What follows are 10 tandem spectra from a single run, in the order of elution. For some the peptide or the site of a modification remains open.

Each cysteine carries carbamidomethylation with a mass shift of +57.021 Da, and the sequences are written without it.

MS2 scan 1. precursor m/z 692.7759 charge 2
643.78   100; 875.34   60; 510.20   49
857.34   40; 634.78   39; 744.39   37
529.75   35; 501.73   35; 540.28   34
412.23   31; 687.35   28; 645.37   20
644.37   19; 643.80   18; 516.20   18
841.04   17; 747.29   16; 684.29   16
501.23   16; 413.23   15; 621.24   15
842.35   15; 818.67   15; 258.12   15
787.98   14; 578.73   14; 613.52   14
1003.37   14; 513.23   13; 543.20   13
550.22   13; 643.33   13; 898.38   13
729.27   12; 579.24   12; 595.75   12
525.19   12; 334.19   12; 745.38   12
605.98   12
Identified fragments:
510.20,y4
842.35,y7 +GFQ
550.22,y9^2 +PC
578.73,y10^2 +G
543.20,b7
747.29,b9 +GF
875.34,b10 +Q
412.23,y4-98
540.28,y5-98
621.24,y5-17
687.35,y6-98
744.39,y7-98
501.23,y9-98^2
529.75,y10-98^2
525.19,b7-18
729.27,b9-18
857.34,b10-18
643.78,precursor-98^2
Call: GGGGGPCGFQPAS[Phospho]R
Assignment confidence: 90%
Could also be: none found
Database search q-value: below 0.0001
From protein: Transcriptional regulator protein Pur-beta (PURB, Q96QR8)

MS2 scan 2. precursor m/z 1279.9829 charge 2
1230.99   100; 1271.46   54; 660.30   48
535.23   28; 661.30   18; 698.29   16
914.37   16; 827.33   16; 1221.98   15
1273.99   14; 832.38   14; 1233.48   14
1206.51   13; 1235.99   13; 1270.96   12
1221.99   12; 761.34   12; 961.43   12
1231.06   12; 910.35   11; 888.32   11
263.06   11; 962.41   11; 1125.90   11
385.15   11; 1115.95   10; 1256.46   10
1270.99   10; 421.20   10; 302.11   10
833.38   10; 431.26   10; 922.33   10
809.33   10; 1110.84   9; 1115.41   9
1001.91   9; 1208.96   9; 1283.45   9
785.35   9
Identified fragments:
535.23,y5
698.29,y6 +Y
827.33,y7 +E
914.37,y8 +S
660.30,b5
761.34,b6 +T
832.38,b7 +A
961.43,b8 +E
809.33,y7-18
922.33,b16-18^2
1125.90,b19-18^2
1230.99,precursor-98^2
1270.99,precursor-18^2
1271.46,precursor-17^2
302.11,WD internal
Call: KETWDTAEEDS[Phospho]GTDSEYDESGK
Assignment confidence: 65%
Could also be: KETWDTAEEDSGT[Phospho]DSEYDESGK (confidence 20%)
From protein: Ubiquitin carboxyl-terminal hydrolase 47 (USP47, Q96K76)

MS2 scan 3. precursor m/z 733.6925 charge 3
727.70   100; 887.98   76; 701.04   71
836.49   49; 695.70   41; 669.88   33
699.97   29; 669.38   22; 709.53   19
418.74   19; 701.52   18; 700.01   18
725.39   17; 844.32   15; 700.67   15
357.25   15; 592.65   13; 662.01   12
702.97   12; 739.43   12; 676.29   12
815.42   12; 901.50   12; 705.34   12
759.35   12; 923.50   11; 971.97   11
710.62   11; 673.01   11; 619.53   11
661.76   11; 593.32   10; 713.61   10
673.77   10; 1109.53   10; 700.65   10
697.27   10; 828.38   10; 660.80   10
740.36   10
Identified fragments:
357.25,y3 +PIK
739.43,y7
836.49,y8 +P
418.74,y8^2
669.38,y13^2
887.98,y17^2
844.32,b7-18
701.04,precursor-98^3
727.70,precursor-18^3
669.88,y13^2 13C
Call: EKS[Phospho]PPDQPAVPHPPPSTPIK
Assignment confidence: 90%
Could also be: none found
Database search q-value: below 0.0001
From protein: Alpha-adducin (ADD1, P35611)

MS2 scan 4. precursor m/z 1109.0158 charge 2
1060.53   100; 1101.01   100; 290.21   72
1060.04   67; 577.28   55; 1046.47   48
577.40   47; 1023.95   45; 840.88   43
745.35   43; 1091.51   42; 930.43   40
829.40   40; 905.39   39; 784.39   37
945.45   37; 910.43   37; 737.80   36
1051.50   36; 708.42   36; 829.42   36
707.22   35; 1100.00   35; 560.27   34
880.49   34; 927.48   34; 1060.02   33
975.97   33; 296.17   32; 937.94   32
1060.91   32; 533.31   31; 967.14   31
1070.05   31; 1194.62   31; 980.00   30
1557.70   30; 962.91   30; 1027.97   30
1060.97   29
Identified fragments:
975.97,y18^2
577.28,b5
945.45,b9
1060.02,precursor-98^2
1100.00,precursor-18^2
Call: EHPGRPPSSPTDATIGQY[Phospho]VK
Assignment confidence: 30%
Could also be: EHPGRPPSSPT[Phospho]DATIGQYVK (confidence 15%); EHPGRPPSSPTDAT[Phospho]IGQYVK (confidence 15%)

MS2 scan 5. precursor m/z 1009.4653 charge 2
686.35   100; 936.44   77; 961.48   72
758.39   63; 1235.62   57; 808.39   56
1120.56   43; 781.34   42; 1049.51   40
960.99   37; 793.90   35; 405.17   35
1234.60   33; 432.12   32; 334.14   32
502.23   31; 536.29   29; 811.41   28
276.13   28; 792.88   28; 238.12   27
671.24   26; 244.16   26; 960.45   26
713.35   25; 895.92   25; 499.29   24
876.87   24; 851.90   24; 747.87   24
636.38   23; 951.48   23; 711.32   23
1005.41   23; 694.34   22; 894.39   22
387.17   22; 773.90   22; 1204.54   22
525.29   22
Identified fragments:
244.16,y2 +PK
694.34,y6
808.39,y8 +GG
936.44,y9 +Q
1049.51,y10 +I
1120.56,y11 +A
1234.60,y12 +N
758.39,y15^2 +PAI
793.90,y16^2 +A
432.12,b3 +T[Phospho]YS
671.24,b6 +APA
334.14,b3-98
405.17,b4-98
502.23,b5-98
686.35,b7-98
Call: T[Phospho]YSAPAINAIQGGSFESPK
Assignment confidence: 50%
Could also be: TYS[Phospho]APAINAIQGGSFESPK (confidence 50%)
From protein: Oxysterol-binding protein-related protein 3 (OSBPL3, Q9H4L5)

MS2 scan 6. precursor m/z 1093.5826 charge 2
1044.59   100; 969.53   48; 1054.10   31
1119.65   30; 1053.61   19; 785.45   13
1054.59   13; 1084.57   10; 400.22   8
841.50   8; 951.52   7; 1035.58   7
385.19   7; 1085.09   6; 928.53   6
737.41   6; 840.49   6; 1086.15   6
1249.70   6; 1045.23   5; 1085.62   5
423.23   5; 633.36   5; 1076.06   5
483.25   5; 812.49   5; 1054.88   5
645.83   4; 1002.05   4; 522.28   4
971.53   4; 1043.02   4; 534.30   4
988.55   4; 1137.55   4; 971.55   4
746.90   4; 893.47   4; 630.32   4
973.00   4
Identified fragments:
785.45,y7
969.53,y9 +PS
893.47,y16^2
840.49,b8
400.22,y3-17
951.52,y9-18
1119.65,b11-98
1044.59,precursor-98^2
1084.57,precursor-18^2
Call: ISSLPVSRPIS[Phospho]PSPSAILER
Assignment confidence: 60%
Could also be: none found

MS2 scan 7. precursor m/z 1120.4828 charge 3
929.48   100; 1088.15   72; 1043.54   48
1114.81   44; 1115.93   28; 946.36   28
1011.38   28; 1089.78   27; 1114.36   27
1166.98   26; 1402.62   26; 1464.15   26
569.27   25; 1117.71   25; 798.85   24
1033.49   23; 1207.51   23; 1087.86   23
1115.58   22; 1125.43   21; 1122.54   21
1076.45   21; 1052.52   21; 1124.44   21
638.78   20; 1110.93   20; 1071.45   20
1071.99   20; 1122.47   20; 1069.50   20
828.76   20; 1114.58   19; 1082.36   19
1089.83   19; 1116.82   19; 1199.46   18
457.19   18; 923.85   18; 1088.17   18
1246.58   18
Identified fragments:
929.48,y8
1043.54,y9 +N
1114.58,y10 +A
1166.98,b21-98^2
1114.81,precursor-17^3
Call: ENDPMDSHQSQES[Phospho]PNLENIANPLEENVTK
Assignment confidence: 40%
Could also be: ENDPMDSHQS[Phospho]QESPNLENIANPLEENVTK (confidence 10%); ENDPMDS[Phospho]HQSQESPNLENIANPLEENVTK (confidence 10%)

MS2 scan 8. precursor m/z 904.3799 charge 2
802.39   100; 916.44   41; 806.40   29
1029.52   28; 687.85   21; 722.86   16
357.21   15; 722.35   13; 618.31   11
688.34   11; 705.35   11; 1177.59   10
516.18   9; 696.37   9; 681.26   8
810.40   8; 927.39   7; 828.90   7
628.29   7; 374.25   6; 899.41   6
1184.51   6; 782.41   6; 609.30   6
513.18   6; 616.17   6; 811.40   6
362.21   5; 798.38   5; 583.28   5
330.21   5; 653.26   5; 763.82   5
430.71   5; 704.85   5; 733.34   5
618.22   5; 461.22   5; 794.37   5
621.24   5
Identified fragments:
374.25,y3 +NLK
618.31,y5 +DE
705.35,y6 +S
802.39,y7 +P
916.44,y8 +N
1029.52,y9 +L
687.85,y12^2 +PTF
357.21,y3-17
899.41,y8-17
722.35,y13-98^2
681.26,b6-98
362.21,TFL internal
513.18,S[Phospho]PTF internal
Call: S[Phospho]VS[Phospho]PTFLNPSDENLK
Assignment confidence: 98%
Could also be: none found
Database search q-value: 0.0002
From protein: A-kinase anchor protein 11 (AKAP11, Q9UKA4)

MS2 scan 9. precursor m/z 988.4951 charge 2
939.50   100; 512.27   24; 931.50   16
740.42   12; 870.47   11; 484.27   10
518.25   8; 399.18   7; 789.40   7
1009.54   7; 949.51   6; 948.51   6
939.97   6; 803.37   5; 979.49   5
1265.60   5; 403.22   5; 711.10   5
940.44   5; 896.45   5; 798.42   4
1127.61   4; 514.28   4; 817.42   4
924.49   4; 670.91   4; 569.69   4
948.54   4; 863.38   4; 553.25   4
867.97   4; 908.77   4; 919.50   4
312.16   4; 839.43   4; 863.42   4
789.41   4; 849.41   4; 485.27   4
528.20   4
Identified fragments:
403.22,y3 +LDR
518.25,y4 +D
870.47,y7 +PVR
789.41,y14^2
896.45,y16^2 +VD
399.18,b4
512.27,b5 +I
939.50,b10
740.42,y14-98^2
484.27,a5
979.49,precursor-18^2
312.16,PVD internal
Call: SPVDIVTGGIS[Phospho]PVRDLDR
Assignment confidence: 80%
Could also be: SPVDIVT[Phospho]GGISPVRDLDR (confidence 10%)
From protein: Lipopolysaccharide-responsive and beige-like anchor protein (LRBA, P50851)

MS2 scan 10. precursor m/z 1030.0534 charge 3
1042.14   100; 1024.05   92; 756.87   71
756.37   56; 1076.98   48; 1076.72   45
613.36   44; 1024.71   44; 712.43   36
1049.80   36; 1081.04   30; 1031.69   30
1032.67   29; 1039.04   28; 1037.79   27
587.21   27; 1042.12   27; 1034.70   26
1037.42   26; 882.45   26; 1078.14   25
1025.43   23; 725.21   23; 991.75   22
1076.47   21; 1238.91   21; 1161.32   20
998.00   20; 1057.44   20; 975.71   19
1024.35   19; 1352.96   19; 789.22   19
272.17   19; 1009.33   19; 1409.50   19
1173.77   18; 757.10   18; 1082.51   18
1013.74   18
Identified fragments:
272.17,y2 +PR
613.36,y5 +DLL
712.43,y6 +V
756.37,y14^2
1057.44,y20^2
1161.32,b10
789.22,b14^2
1024.05,precursor-18^3
756.87,y14^2 13C
Call: HS[Phospho]TS[Phospho]GTDEGEDGDEPDDGSNDVVDLLPR
Assignment confidence: 20%
Could also be: HS[Phospho]TSGT[Phospho]DEGEDGDEPDDGSNDVVDLLPR (confidence 10%); HS[Phospho]T[Phospho]SGTDEGEDGDEPDDGSNDVVDLLPR (confidence 10%); HSTS[Phospho]GT[Phospho]DEGEDGDEPDDGSNDVVDLLPR (confidence 10%)

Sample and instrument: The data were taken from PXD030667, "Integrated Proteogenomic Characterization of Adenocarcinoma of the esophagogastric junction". Sample species: Homo sapiens. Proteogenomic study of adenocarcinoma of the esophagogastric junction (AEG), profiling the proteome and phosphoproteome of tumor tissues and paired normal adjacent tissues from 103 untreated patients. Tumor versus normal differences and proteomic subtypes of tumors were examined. Digestion protease: trypsin. What were the spectra measured on? autoflex.